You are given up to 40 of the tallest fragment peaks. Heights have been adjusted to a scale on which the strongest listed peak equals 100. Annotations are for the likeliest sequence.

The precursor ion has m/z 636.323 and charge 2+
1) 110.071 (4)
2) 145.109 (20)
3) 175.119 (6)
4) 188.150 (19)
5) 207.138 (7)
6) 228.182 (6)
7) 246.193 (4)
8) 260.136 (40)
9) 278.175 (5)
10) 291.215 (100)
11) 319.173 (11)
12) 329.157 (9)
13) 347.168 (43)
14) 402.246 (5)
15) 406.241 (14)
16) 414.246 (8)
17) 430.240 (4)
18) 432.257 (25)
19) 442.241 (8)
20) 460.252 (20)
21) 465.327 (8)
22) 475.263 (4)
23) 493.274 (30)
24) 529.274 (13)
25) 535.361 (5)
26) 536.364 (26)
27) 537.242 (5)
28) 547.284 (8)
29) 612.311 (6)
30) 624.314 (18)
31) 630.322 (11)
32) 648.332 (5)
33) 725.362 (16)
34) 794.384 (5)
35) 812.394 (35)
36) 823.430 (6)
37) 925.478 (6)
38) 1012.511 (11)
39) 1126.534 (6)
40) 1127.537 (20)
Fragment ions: 291.215: y1; 406.241: y2; 493.274: y3; 624.314: y4; 725.362: y5; 812.394: y6; 925.478: y7; 1012.511: y8; 260.136: b1; 347.168: b2; 460.252: b3; 547.284: b4; 648.332: b5; 475.263: y3-H2O; 794.384: y6-H2O; 329.157: b2-H2O; 442.241: b3-H2O; 529.274: b4-H2O; 630.322: b5-H2O; 319.173: a2; 432.257: a3; 145.109: tag ion
Ranked matches:
1. (+144.10)-DSISTMSDK(+144.10) (99%)
Formula: C46[13C]6H90N12[15N]2O20S
Protein match: Motile sperm domain-containing protein 2 (Mospd2, Q9CWP6)
Protein positions: 457-465
Organism: Mus musculus
Neutral mass: 1270.631 Da
Order not fixed by the main ion series: none

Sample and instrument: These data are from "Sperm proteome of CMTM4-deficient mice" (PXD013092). The sample was taken from Mus musculus. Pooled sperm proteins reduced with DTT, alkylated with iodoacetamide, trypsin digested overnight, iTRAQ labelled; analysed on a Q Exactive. Sample details: material: sperm; itraq mix: Cmtm4 knockout and wild type. Protein digestion was performed with trypsin. MS instrument: Q Exactive.